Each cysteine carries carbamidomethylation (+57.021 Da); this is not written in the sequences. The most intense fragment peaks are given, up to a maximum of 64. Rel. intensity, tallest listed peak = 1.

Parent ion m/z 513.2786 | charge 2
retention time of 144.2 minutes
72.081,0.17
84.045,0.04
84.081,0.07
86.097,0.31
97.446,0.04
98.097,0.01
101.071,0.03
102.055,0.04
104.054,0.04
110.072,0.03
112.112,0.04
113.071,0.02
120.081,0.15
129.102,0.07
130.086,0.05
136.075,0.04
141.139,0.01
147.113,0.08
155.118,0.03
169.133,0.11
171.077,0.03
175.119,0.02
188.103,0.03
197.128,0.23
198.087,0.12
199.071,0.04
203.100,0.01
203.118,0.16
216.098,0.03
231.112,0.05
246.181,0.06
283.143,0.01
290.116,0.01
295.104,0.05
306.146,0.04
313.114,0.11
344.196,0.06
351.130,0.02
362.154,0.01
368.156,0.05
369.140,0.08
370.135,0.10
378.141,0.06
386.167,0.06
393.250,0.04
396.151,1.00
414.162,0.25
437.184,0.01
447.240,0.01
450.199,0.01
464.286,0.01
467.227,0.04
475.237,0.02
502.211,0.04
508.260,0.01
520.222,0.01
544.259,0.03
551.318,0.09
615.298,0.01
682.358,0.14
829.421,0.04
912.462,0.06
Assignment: (+26.02)-LGFMSAFVK
Posterior probability: 60%
Measured neutral mass: 1024.543 Da
Annotation: 86.097 [immonium L/I]; 197.128 [b2]; 72.081 [immonium V]; 120.081 [immonium F]; 682.358 [y6]; 169.133 [a2]; 551.318 [y5]; 147.113 [y1]; 84.081 [immonium K-NH3]; 129.102 [y1-H2O]; 344.196 [b3]; 246.181 [y2]; 130.086 [y1-NH3]; 829.421 [y7]; 306.146 [SAF internal]; 112.112 [a1]; 104.054 [immonium M]; 393.250 [y3]; 544.259 [b5-H2O]; 475.237 [b4]; 290.116 [MSA internal]; 437.184 [FMSA internal]; 615.298 [b6-H2O]; 447.240 [a4]; 464.286 [y4]

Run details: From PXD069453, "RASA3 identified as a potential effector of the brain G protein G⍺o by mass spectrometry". The sample was prepared from Mus musculus. Sample details: material: whole brain lysate immunoprecipitate; treatment: anti-Gαo IP, GTPγS; dose: 100 µM nucleotide; extract: gel plug in-gel tryptic digest. Peptides were produced with trypsin as the protease. The peptide ions were fragmented by HCD; the mass spectrometer was Q Exactive Plus.